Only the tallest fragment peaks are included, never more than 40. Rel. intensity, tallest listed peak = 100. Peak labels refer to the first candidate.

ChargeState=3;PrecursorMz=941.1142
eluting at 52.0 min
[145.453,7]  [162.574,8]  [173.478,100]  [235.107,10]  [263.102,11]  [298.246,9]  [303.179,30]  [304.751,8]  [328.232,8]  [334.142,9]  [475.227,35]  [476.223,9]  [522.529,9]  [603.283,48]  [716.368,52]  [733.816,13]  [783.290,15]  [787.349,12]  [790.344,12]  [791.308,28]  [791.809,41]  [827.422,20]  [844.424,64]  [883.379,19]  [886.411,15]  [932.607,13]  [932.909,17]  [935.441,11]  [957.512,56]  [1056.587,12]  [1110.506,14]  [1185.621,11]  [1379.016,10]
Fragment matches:
y(2) +QR 303.179
y(4) +GD 475.227
y(5) +Q 603.283
y(6) +L 716.368
y(7) +Q 844.424
y(8) +I 957.512
y(9) +V 1056.587
y(10) +E 1185.621
b(2) +DF 263.102
b(3) +A 334.142
b(13)++ 733.816
b(14)++ +L 790.344
b(16)++ +GE 883.379
b(17)++ +V 932.909
a(2) 235.107
prec-NH3+++ 935.441
Candidates: {"DFAC[+57.0215]N[+0.9840]GTIVKDDELGEVIQLQGDQR": "probable, 85%", "something else": "outside chance, 15%"}
Chemical formula: C118H189N33O45S | Mass error: -1.0 ppm | Explained intensity: 56% | Cleavages seen: 12 of 24 | Protein: Translation initiation factor eIF1 (sui1, B6JZS8) | Position in protein: 62-86

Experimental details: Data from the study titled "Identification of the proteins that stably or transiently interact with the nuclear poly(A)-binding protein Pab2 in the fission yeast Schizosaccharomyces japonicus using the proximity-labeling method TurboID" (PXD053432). The biological material was derived from Schizosaccharomyces japonicus. The peptides result from digestion with trypsin. Spectra were acquired by HCD fragmentation; the instrument was Orbitrap Fusion.